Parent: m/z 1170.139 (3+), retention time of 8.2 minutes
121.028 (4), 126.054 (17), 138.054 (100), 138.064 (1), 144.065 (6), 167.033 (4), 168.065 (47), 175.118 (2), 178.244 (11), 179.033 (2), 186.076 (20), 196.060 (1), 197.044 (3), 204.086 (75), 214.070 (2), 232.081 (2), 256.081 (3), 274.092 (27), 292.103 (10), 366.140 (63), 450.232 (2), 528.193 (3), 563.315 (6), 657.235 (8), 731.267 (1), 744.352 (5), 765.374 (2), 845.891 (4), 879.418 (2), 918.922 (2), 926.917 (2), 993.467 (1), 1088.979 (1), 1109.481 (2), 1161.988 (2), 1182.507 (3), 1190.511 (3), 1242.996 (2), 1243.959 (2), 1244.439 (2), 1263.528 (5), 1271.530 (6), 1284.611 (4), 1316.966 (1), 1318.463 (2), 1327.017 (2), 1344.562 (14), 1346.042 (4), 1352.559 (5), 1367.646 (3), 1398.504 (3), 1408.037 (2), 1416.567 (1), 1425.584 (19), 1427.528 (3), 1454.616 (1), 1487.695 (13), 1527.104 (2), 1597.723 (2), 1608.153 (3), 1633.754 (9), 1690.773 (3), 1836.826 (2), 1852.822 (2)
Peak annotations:
- 175.12: y1
- 450.23: y4
- 563.32: y5
- 765.37: y7
- 879.42: y8
- 993.47: y9
- 138.05: HexNAc fragment
- 144.07: HexNAc fragment
- 168.07: HexNAc-2H2O
- 186.08: HexNAc-H2O
- 204.09: HexNAc
- 274.09: NeuAc-H2O
- 292.10: NeuAc
- 366.14: HexHexNAc
- 528.19: Hex2HexNAc
- 657.24: HexHexNAcNeuAc
- 744.35: Y1²⁺
- 845.89: Y2²⁺
- 918.92: Y2+Fuc²⁺
- 926.92: Y3²⁺
- 1088.98: Y5²⁺
- 1284.61: Y0
- 1487.70: Y1
- 1633.75: Y1+Fuc
- 1690.77: Y2
- 1836.83: Y2+Fuc
- 1852.82: Y3
Top hit: YKN[Glycan:HexNAc4Hex6Fuc1NeuAc1]NSDISSTR selected as M+2 - probable
Calculated mass: 3505.3984 Da | Source protein: Immunoglobulin heavy constant mu (IGHM, P01871) | Residues: 44-54 | Order not fixed by the main ion series: Y1-K2, S5-D6, S8-T10

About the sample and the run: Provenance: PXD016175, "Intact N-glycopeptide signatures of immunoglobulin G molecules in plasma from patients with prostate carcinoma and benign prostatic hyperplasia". The sample was sourced from Homo sapiens. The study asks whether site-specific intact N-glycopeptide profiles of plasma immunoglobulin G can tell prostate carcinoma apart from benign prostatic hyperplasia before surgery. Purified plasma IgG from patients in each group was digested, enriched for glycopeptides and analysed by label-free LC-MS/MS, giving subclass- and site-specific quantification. Sample conditions: material: blood plasma, purified IgG; clinical group: benign prostatic hyperplasia; extract: HILIC N-glycopeptide enrichment. The enzyme used for digestion was trypsin. Setup: Orbitrap Fusion Lumos, HCD.